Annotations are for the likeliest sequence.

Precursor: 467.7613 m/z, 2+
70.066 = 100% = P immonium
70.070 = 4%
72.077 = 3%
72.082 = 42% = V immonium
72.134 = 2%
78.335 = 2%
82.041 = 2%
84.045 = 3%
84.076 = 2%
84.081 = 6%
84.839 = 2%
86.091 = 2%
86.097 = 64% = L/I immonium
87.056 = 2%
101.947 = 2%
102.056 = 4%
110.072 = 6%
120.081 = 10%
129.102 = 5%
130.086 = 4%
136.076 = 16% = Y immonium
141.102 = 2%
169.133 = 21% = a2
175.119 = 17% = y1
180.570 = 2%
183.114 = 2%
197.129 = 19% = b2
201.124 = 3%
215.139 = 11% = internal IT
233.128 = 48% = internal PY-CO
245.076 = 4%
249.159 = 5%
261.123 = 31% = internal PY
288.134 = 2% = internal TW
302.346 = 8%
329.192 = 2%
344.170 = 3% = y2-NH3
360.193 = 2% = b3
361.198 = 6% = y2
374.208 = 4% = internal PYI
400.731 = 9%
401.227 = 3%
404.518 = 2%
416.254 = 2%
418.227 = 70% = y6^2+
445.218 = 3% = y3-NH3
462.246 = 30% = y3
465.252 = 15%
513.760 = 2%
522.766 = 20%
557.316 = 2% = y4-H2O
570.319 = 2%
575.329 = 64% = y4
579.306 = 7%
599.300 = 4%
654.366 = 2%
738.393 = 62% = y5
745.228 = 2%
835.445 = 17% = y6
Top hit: VPYITWR
Probability correct: 99%
Chemical formula: C46H67N11O10
Theoretical neutral mass: 933.5072 Da
Precursor mass error: +0.9 ppm
Share of listed intensity explained: 80%
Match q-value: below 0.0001
Observed mass: 933.508 Da
Order not fixed by the main ion series: none

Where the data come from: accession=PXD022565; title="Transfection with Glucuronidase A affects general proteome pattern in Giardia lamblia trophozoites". The analysed material came from Giardia duodenalis assemblage B. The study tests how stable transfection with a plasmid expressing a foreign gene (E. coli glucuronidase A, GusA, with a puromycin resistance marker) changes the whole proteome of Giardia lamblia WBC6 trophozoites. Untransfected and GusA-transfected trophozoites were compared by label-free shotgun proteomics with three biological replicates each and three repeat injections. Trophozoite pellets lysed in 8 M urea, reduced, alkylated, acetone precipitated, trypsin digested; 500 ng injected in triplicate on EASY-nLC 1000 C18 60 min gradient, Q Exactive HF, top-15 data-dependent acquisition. Conditions of this sample: strain: WBC6; material: trophozoites; genotype: wild type (untransfected); medium: modified TYI-S-33. The protease used was trypsin. The measurements used Q Exactive HF as the mass spectrometer and HCD for fragmentation.